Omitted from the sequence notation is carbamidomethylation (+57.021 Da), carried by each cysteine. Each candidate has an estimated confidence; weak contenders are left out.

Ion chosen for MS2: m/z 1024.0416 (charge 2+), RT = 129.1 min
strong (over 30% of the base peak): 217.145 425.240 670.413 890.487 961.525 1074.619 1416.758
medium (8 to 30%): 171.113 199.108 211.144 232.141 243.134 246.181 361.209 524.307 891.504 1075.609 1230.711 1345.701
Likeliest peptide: VQTAIAM[Oxidation]QQVAEPYIRGR - low, 60% / something else - low, 40%
Neutral mass: 2046.069 Da
Fragment annotation:
232.141 → y2
890.487 → y7
961.525 → y8

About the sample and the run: The origin of the sample is Streptococcus mutans serotype C. Sample conditions: material: cytoplasmic membrane; medium: Terleckyj defined medium; genotype: sfp deletion. Protease for the digest: trypsin. Instrument of acquisition: Q Exactive HF.